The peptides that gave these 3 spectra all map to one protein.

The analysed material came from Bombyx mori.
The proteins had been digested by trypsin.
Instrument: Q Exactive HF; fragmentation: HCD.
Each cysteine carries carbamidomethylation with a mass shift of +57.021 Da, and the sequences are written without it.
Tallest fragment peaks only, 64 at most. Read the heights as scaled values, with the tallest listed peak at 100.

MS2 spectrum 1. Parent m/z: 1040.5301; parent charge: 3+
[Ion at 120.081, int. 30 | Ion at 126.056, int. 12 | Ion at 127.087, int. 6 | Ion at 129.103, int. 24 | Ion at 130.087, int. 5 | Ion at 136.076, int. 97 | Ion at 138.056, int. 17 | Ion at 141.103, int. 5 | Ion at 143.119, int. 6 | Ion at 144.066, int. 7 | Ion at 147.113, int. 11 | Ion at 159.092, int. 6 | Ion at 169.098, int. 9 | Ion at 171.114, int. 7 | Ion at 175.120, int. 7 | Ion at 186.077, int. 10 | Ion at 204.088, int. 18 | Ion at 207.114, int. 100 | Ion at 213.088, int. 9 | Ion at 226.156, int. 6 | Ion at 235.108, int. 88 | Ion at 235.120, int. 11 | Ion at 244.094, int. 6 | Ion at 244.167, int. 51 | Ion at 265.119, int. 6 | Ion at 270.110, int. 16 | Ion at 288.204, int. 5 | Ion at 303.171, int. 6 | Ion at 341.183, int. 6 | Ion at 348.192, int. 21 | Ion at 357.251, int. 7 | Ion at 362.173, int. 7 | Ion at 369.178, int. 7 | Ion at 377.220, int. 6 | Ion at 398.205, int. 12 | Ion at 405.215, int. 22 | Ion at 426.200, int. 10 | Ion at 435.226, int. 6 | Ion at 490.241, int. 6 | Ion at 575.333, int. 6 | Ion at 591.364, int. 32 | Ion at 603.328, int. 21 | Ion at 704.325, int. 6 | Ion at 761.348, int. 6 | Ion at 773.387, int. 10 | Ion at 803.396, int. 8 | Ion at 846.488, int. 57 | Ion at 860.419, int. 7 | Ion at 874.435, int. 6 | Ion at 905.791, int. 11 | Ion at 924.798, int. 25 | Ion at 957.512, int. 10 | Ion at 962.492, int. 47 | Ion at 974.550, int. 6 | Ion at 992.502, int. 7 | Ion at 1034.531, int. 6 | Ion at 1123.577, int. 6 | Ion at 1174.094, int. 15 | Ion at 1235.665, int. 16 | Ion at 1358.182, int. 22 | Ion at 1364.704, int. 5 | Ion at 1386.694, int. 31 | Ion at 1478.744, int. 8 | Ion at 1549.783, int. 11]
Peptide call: AYIGPDGVTYAVTYVANEGGFQPSAPHIPK [99%]
Fragment annotation: 120.08 is imm F, 129.10 is y1-H2O, 130.09 is y1-NH3, 136.08 is imm Y, 141.10 is int. AP-CO, 143.12 is int. IG-CO, 147.11 is y1, 169.10 is int. AP, 171.11 is int. IG, 207.11 is a2, 213.09 is int. PD, 226.16 is y2-H2O, 235.11 is b2, 235.12 is int. PH, 244.09 is int. NE, 244.17 is y2, 265.12 is int. TY, 270.11 is int. GPD, 348.19 is b3, 357.25 is y3, 369.18 is int. PDGV, 377.22 is a4, 405.22 is b4, 435.23 is int. VTYA, 490.24 is int. PSAPH, 591.36 is y5, 603.33 is int. PSAPHI, 773.39 is b8, 846.49 is y8, 874.44 is b9, 924.80 is y27 3+, 957.51 is y9-NH3, 962.49 is y28 3+, 974.55 is y9, 1034.53 is parent-H2O 3+, 1123.58 is y21 2+, 1174.09 is y22 2+, 1235.67 is y12, 1358.18 is y26 2+, 1364.70 is y13, 1386.69 is y27 2+, 1478.74 is y14, 1549.78 is y15

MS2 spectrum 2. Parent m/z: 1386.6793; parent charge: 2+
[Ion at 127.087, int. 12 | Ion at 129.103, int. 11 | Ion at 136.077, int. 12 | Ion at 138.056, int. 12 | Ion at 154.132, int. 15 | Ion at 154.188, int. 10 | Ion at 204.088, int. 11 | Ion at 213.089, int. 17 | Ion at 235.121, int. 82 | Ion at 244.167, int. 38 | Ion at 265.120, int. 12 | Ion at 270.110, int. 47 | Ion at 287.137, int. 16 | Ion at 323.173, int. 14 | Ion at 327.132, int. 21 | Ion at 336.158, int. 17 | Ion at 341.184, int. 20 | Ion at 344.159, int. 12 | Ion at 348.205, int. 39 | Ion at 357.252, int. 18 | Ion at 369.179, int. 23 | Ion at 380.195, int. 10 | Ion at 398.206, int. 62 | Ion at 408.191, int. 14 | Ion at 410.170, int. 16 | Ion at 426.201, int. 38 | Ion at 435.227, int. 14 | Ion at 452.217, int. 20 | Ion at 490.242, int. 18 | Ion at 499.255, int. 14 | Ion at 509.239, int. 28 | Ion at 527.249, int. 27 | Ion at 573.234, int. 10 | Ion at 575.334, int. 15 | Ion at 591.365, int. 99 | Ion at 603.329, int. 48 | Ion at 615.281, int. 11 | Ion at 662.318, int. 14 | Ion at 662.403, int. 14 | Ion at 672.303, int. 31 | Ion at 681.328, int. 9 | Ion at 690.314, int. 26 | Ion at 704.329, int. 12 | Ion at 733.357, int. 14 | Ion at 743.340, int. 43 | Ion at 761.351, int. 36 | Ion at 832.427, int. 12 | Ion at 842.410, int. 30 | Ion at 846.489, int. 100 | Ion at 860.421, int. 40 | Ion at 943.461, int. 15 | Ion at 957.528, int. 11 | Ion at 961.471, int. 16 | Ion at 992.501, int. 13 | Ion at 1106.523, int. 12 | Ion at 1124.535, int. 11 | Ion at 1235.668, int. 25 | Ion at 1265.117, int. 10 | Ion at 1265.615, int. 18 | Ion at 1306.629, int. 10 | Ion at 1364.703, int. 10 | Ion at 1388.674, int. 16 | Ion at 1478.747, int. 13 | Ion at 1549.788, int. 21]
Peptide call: GPDGVTYAVTYVANEGGFQPSAPHIPK [99%]
Fragment annotation: 127.09 is a2, 129.10 is y1-H2O, 136.08 is imm Y, 213.09 is int. PD, 235.12 is int. PH, 244.17 is y2, 265.12 is int. TY, 270.11 is b3, 327.13 is b4, 336.16 is int. TYA, 348.21 is int. PHI, 357.25 is y3, 369.18 is int. PDGV, 398.21 is a5, 408.19 is b5-H2O, 426.20 is b5, 435.23 is int. VTYA, 490.24 is int. PSAPH, 499.26 is a6, 509.24 is b6-H2O, 527.25 is b6, 591.37 is y5, 603.33 is int. PSAPHI, 662.32 is a7, 662.40 is y6, 672.30 is b7-H2O, 690.31 is b7, 733.36 is a8, 743.34 is b8-H2O, 761.35 is b8, 832.43 is a9, 842.41 is b9-H2O, 846.49 is y8, 860.42 is b9, 943.46 is b10-H2O, 957.53 is y9-NH3, 961.47 is b10, 1106.52 is b11-H2O, 1124.54 is b11, 1235.67 is y12, 1265.12 is b25 2+, 1265.62 is b25 2+ isotope, 1364.70 is y13, 1478.75 is y14, 1549.79 is y15

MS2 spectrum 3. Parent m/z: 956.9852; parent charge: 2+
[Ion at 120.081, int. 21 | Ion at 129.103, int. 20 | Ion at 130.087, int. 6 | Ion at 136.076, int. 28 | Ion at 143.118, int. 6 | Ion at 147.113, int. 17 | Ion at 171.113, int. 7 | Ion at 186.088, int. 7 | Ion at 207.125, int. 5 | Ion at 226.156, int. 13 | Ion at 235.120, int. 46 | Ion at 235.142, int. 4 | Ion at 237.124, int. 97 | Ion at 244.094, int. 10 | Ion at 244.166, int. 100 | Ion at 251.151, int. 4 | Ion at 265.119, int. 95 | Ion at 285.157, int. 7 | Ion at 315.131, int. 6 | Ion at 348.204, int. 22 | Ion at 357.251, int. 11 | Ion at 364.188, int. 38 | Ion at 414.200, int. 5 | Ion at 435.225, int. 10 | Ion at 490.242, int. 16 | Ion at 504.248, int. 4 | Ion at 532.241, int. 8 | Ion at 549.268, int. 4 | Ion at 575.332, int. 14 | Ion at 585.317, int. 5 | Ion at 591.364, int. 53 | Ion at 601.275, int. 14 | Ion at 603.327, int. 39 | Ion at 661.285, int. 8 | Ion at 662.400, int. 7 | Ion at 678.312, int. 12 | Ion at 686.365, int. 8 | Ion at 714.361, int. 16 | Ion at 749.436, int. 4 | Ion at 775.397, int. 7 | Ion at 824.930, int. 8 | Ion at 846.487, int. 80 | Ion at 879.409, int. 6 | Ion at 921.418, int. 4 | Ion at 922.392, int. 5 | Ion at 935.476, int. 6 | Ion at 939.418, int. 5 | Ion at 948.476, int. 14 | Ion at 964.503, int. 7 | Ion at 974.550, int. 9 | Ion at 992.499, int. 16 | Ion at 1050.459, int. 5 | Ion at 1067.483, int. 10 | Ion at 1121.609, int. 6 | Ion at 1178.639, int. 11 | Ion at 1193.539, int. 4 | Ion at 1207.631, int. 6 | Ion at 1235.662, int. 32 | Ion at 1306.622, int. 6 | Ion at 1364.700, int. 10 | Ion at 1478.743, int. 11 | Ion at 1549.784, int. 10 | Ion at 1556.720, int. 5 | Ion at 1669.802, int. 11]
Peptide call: TYVANEGGFQPSAPHIPK [99%]
Fragment annotation: 120.08 is imm F, 129.10 is y1-H2O, 130.09 is y1-NH3, 136.08 is imm Y, 143.12 is int. VA-CO, 147.11 is y1, 171.11 is int. VA, 186.09 is int. AN, 207.13 is int. PH-CO, 226.16 is y2-H2O, 235.12 is int. PH, 237.12 is a2, 244.09 is int. NE, 244.17 is y2, 251.15 is int. HI, 265.12 is b2, 285.16 is int. VAN, 315.13 is int. ANE, 348.20 is int. PHI, 357.25 is y3, 364.19 is b3, 414.20 is int. VANE, 435.23 is b4, 490.24 is int. PSAPH, 532.24 is b5-NH3, 549.27 is b5, 591.36 is y5, 603.33 is int. PSAPHI, 661.29 is b6-NH3, 662.40 is y6, 678.31 is b6, 749.44 is y7, 775.40 is y15 2+, 824.93 is y16 2+, 846.49 is y8, 921.42 is b9-H2O, 922.39 is b9-NH3, 939.42 is b9, 948.48 is parent-NH3 2+, 974.55 is y9, 1050.46 is b10-NH3, 1067.48 is b10, 1121.61 is y10, 1178.64 is y11, 1235.66 is y12, 1364.70 is y13, 1478.74 is y14, 1549.78 is y15, 1556.72 is b15, 1669.80 is b16

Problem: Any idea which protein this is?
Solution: LCP18 (692371, O96052).

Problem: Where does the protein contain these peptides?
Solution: AYIGPDGVTYAVTYVANEGGFQPSAPHIPK (75-104), GPDGVTYAVTYVANEGGFQPSAPHIPK (78-104), TYVANEGGFQPSAPHIPK (87-104).

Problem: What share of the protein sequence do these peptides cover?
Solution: 30 of its 105 residues (29%).